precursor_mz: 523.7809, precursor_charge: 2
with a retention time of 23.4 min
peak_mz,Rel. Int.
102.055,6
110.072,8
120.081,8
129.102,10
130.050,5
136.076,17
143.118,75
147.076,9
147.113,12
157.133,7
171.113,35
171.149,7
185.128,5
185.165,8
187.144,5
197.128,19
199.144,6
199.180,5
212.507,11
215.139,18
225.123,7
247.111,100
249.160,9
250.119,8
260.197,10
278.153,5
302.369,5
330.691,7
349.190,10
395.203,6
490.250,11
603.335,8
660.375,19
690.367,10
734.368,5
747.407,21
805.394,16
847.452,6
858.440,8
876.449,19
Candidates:
#1 GLQ(+0.98)SPTLAMK [almost certain, 99%]
Modified residues: deamidation on Q3
Chemical formula: C45H79N11O15S
Theoretical neutral mass: 1045.5478 Da
Mass error: -0.5 ppm
Intensity explained: 39%
Bonds covered: 6 of 9
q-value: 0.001
Order taken from the database: G1-L2, P5-L7
Ions assigned:
- y1-H2O, 129.10
- a2, 143.12
- y1, 147.11
- b2, 171.11
- y2, 278.15
- y6^2+, 330.69
- y3, 349.19
- y6, 660.38
- y7, 747.41
- y8-H2O, 858.44
- y8, 876.45

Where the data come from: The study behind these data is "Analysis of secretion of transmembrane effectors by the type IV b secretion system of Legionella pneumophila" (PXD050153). The sample originates from Legionella pneumophila. Protein cleavage by trypsin. The fragmentation method was HCD, and the measurements were made on Q Exactive.